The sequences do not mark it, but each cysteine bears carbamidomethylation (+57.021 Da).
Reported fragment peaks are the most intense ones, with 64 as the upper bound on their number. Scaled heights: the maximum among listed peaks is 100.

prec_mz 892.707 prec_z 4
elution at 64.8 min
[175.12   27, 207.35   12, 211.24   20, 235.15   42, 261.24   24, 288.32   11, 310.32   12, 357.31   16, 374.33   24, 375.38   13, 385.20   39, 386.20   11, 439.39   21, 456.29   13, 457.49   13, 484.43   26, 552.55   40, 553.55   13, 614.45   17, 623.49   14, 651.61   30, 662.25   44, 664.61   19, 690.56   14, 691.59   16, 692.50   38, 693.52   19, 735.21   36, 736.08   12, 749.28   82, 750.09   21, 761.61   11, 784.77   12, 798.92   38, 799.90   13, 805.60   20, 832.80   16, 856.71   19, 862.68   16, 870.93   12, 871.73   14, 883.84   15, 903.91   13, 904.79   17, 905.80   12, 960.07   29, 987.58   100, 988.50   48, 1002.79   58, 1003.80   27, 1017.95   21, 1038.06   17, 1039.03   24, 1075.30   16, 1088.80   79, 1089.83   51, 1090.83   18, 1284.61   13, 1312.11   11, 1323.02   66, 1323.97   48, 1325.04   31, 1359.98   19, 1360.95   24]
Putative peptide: (-17.03)-QCLVAHPVNPPYHVPLVELVPHPETAPATMDR
How sure: almost certain
Molecular formula: C161H247N43O45S2
Theoretical neutral mass: 3566.7803 Da
Intensity explained: 46%
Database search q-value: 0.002
Peaks accounted for: 749.28 is b13++; 1088.80 is y10; 1323.02 is y12; 1002.79 is b9; 1089.83 is y10 13C; 1323.97 is y12 13C; 662.25 is y12++; 385.20 is b3; 692.50 is b6; 175.12 is y1; 1003.80 is b9 13C; 484.43 is b4; 1017.95 is b18++; 211.24 is y3++; 693.52 is b6 13C; 1359.98 is b12; 862.68 is y8; 832.80 is y15++; 357.31 is a3; 690.56 is y6; 903.91 is b16++; 386.20 is b3 13C; 761.61 is y7

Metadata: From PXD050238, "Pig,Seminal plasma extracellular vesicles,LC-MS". The sample comes from Sus scrofa domesticus. Sample conditions: strain: Yorkshire; material: seminal plasma extracellular vesicles; extract: ultracentrifugation-isolated vesicles, urea lysis, FASP trypsin digest. enzyme=trypsin. Fragmentation: HCD; instrument: Orbitrap Fusion. MS2 resolution: low (0.5 m/z tolerance).